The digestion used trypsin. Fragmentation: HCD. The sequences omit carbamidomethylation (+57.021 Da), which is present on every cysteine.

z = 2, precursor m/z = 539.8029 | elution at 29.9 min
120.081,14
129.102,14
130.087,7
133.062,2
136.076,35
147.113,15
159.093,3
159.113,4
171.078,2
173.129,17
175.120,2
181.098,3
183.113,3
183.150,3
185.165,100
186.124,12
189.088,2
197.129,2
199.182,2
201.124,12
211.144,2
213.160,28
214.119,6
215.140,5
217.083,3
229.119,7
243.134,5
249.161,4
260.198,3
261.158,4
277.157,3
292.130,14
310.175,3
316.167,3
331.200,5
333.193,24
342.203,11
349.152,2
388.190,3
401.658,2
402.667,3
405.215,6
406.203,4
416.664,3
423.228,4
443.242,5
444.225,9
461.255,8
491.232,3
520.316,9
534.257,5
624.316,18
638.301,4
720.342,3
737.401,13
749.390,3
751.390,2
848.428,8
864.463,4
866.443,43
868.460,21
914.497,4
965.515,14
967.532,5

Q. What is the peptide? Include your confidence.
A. IVEIYQWK
Estimated confidence: 0.99

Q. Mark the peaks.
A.
y1: 147.113
y2: 333.193
y3: 461.255
y4: 624.316
y5: 737.401
y6: 866.443
y7: 965.515
b2: 213.160
b3: 342.203
y1-18: 129.102
y1-17: 130.087
y2-17: 316.167
y3-18: 443.242
y3-17: 444.225
y6-18: 848.428
a2: 185.165
internal-VE-28: 201.124
internal-EI-28: 215.140
internal-VE: 229.119
internal-EI: 243.134
internal-IY-28: 249.161
internal-IY: 277.157
internal-YQ: 292.130
internal-IYQ: 405.215
internal-EIYQ: 534.257
Imm-Y: 136.076
Imm-W: 159.093

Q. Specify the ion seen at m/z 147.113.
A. The ion at m/z 147.113 is y1, corresponding to the last residue (K), charge 1+.

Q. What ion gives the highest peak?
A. mz=185.165; ion=a2; description=the first 2 residues (IV), charge 1+, minus CO

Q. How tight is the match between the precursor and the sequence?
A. +5.0 ppm, based on a calculated m/z of 539.8002.

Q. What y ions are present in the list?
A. y1, y2, y3, y4, y5, y6 and y7.